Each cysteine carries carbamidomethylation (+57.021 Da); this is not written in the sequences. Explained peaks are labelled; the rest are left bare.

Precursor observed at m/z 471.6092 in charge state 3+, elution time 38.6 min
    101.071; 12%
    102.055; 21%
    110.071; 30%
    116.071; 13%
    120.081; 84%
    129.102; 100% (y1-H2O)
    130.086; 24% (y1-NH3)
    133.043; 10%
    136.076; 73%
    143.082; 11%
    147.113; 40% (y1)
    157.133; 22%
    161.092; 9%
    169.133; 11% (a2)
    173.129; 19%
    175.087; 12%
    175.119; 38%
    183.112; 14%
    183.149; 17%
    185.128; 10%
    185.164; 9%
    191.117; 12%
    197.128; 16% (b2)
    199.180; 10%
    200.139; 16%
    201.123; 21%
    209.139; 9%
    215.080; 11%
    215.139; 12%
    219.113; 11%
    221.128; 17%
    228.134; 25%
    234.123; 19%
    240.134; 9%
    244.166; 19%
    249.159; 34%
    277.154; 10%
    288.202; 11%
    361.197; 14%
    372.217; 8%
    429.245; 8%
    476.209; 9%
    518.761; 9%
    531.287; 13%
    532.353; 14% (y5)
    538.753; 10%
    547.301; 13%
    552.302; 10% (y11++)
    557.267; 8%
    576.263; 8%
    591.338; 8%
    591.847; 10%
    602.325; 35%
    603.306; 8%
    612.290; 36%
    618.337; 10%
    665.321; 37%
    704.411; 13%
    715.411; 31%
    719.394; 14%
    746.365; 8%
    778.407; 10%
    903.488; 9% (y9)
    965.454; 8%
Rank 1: VPLSIADNAGSIKK
ID confidence: high
Chemical formula: C62H109N17O20
Monoisotopic mass: 1411.8035 Da
Share of listed intensity explained: 19%
Cleavages seen: 5 of 13
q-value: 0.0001
Organism: Nasonia vitripennis
Precursor neutral mass: 1411.806 Da
Apparently also in the isolation window: GAVLANELR, charge 2, m/z 471.77; its peaks: 175.12: y1, 228.13: b3, 288.20: y2, 531.29: y4, 602.33: y5, 715.41: y6

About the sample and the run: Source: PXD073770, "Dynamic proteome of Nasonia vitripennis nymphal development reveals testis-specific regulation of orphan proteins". Sample organism: Nasonia vitripennis. The proteins underwent trypsin digestion. Instrument: Q Exactive HF.